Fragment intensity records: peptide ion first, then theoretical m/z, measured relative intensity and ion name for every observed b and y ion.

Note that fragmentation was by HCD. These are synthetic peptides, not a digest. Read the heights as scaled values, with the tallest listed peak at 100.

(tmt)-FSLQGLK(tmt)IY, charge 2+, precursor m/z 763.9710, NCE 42
377.239 75 b1
464.271 100 b2
577.355 56 b3
616.892 52 b7^2+
652.423 52 y3
673.434 8 b8^2+
705.413 72 b4
762.435 95 b5
765.507 16 y4
822.529 54 y5
875.519 59 b6
950.587 27 y6
1063.671 16 y7
1150.703 26 y8

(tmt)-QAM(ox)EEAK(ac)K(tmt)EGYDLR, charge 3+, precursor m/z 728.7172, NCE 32
175.119 9 y1
288.203 100 y2
358.229 7 b1
429.266 3 b2
623.315 3 y5
675.883 4 y9^2+
705.344 1 b4
716.897 2 b8^2+
740.404 2 y10^2+
752.357 1 y6
781.418 1 b9^2+
804.925 1 y11^2+
948.974 14 b12^2+

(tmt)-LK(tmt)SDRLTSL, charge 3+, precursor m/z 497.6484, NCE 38
132.102 28 y1
219.134 48 y2
320.182 3 y3
343.254 17 b1
350.760 24 b2^2+
394.276 15 b3^2+
433.266 7 y4
451.789 100 b4^2+
529.840 6 b5^2+
574.845 37 y8^2+
589.367 49 y5
636.906 7 b7^2+
791.426 7 y7

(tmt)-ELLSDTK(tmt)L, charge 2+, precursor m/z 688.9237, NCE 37
359.213 100 b1
472.297 75 b2
489.360 20 y2
585.381 50 b3
590.407 100 y3
623.376 32 b7^2+
672.413 16 b4
705.434 20 y4
787.440 74 b5
792.466 46 y5
888.488 10 b6
905.551 36 y6
1018.635 26 y7

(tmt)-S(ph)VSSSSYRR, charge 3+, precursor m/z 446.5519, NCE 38
175.119 100 y1
247.645 7 y3^2+
291.161 10 y4^2+
331.220 7 y2
334.677 15 y5^2+
378.193 14 y6^2+
397.169 16 b1
421.709 32 y7^2+
471.244 21 y8^2+
494.283 3 y3
581.315 7 y4
668.347 5 y5
842.411 4 y7

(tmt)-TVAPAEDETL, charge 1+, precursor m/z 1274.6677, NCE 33
233.150 1 y2
331.218 33 b1
430.286 67 b2
501.323 100 b3
598.376 5 b4
669.413 13 b5
774.352 19 y7
798.456 15 b6
845.389 7 y8
913.483 28 b7
1042.525 13 b8
1143.573 8 b9

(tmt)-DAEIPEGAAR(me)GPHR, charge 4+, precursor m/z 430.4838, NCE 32
175.119 12 y1
345.197 4 b1
354.207 1 y6^2+
354.525 38 y10^3+
389.725 1 y7^2+
409.231 2 y3
416.234 15 b2
418.236 38 y8^2+
466.252 4 y4
482.757 44 y9^2+
531.284 100 y10^2+
545.277 100 b3
587.826 1 y11^2+
658.361 17 b4

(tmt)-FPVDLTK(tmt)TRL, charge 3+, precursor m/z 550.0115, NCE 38
132.102 2 y1
288.203 1 y2
377.239 45 b1
389.251 2 y3
424.282 43 y5^2+
474.291 2 b2
480.824 100 y6^2+
538.337 4 y7^2+
573.360 6 b3
587.871 1 y8^2+
630.392 10 b7^2+
636.398 62 y9^2+
680.916 6 b8^2+
688.387 59 b4
801.471 3 b5
847.556 2 y5
1075.667 2 y7
1271.788 2 y9